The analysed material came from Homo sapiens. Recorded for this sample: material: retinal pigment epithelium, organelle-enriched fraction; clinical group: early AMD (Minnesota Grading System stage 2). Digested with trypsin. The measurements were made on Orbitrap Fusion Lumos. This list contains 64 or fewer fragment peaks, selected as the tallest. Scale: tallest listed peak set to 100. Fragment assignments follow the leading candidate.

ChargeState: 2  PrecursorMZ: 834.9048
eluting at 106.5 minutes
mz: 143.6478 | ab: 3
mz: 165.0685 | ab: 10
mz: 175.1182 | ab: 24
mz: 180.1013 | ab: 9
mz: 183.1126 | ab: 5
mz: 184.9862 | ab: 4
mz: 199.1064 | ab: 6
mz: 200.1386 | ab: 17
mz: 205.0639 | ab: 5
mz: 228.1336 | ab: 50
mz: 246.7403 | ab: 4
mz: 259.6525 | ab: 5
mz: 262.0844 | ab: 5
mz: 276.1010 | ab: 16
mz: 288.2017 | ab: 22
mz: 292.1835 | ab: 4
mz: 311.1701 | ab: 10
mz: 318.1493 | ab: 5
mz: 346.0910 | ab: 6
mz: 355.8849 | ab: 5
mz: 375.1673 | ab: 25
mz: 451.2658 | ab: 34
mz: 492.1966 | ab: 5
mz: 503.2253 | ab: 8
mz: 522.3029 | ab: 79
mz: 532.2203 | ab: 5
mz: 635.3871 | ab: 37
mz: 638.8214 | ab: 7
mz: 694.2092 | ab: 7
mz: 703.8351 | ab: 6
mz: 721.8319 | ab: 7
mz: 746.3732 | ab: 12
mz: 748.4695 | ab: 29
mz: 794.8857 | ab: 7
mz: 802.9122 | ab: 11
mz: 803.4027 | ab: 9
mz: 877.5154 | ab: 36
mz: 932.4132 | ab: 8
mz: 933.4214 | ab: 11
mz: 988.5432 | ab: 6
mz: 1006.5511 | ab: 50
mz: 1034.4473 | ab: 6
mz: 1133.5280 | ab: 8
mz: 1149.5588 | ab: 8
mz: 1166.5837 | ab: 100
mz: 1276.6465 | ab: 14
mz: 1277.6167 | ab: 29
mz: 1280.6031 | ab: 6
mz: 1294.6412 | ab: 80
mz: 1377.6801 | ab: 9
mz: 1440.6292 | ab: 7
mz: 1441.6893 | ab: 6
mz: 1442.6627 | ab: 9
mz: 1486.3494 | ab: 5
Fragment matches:
y1+ 175.1182
a3+ 200.1386
b3+ 228.1336
internal-M[+15.9949]Q 276.1010
y2+ 288.2017
b4-CH4SO+ 311.1701
internal-GLM[+15.9949] 318.1493
b4+ 375.1673
y3+ 451.2658
b5+ 503.2253
y4+ 522.3029
y5+ 635.3871
y10-H2O++ 638.8214
y6+ 748.4695
y7+ 877.5154
y8-H2O+ 988.5432
y8+ 1006.5511
y9-NH3+ 1149.5588
y9+ 1166.5837
y10-H2O+ 1276.6465
y10-NH3+ 1277.6167
y10+ 1294.6412
y11-CH4SO+ 1377.6801
y11+ 1441.6893
Likeliest peptide: GGLM[+15.9949]QC[+57.0215]EELIAYLR
Confidence: 99%
Formula: C71H117N19O23S2; Explained intensity: 78%; Bonds covered: 11 of 13; Protein: Integrin alpha-V (ITGAV, P06756); Protein positions: 560-573; Species: Homo sapiens